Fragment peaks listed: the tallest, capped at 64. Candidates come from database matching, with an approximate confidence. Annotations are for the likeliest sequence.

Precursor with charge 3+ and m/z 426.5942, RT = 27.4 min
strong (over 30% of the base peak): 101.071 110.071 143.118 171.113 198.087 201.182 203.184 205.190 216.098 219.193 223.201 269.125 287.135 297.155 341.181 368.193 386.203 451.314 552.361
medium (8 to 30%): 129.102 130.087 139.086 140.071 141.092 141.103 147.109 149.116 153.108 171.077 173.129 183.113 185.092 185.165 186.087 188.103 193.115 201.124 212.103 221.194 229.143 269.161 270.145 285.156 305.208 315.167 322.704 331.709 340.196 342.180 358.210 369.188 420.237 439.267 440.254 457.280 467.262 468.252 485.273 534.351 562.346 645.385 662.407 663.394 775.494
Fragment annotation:
mz,ion
101.071,imm(Q)
143.118,a2
171.113,b2
269.125,internal ANT-H2O
285.156,b3
287.135,internal ANT
297.155,internal NTV-H2O
315.167,internal NTV
331.709,y3-H2O 2+
358.210,a4
368.193,b4-H2O
386.203,b4
451.314,y1
457.280,a5
467.262,b5-H2O
468.252,b5-NH3
485.273,b5
534.351,y2-H2O
552.361,y2
662.407,y3-H2O
663.394,y3-NH3
775.494,y4-H2O
Sequence: VANTVIQTK[+304.2054] (99%)
Modifications: an iTRAQ 8-plex tag on K9 | Formula: C49[13C]7H100N15[15N]O17 | Mass error: -3.9 ppm | Intensity explained: 48% | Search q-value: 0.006 | Order not fixed by the main ion series: V1-A2, I6-Q7

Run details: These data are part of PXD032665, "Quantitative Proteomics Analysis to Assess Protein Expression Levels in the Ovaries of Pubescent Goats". Source organism: Capra hircus. Recorded for this sample: strain: Anhui white goat; material: ovary; itraq mix: prepubertal and pubertal ovaries. Proteins were proteolysed with trypsin. Measurements were performed with Q Exactive HF as the instrument.